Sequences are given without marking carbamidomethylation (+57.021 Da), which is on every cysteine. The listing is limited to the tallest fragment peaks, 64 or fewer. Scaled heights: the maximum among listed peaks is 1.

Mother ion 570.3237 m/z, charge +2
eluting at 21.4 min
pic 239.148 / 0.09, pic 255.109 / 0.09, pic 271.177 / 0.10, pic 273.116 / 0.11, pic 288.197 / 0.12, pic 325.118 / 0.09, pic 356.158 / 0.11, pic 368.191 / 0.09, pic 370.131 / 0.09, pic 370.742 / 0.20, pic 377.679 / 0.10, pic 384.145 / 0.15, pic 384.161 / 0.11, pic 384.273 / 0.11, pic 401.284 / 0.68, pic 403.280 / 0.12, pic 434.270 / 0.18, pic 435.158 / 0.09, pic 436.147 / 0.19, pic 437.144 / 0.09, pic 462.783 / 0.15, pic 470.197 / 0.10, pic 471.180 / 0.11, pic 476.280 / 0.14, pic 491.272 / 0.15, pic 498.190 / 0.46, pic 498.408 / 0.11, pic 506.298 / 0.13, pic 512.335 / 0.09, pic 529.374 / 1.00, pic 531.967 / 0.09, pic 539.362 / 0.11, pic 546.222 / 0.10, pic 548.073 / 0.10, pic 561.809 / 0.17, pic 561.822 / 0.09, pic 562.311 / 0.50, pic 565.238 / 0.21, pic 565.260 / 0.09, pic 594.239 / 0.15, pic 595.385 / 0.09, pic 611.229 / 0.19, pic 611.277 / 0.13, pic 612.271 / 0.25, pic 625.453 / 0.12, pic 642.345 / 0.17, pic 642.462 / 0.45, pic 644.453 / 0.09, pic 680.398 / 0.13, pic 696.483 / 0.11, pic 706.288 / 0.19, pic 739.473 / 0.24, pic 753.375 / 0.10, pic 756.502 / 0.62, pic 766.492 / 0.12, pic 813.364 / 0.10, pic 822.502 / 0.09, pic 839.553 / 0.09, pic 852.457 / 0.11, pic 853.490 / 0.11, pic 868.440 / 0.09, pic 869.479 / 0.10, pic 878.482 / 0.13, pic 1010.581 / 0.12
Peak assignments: 288.197 y2, 401.284 y3, 529.374 y4, 642.462 y5, 756.502 y6, 384.145 b4, 498.190 b5, 611.277 b6, 852.457 b8, 271.177 y2-NH3, 739.473 y6-NH3, 434.270 y7-NH3^2, 462.783 y8-NH3^2, 506.298 y9-NH3^2, 594.239 b6-NH3, 470.197 a5, 561.822 p-NH3^2, 255.109 internal SGQ-H2O, 273.116 internal SGQ
Best hit: [Glu->pyro-Glu]-ESGQNIKILR (65%)
Observed mass: 1138.633 Da

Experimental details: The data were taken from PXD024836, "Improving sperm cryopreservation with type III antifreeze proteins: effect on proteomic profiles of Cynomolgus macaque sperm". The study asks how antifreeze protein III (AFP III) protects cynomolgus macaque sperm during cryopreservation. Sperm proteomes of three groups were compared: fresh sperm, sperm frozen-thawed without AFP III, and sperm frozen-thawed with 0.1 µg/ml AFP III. Cleavage enzyme: trypsin. For these measurements the instrument was timsTOF Pro.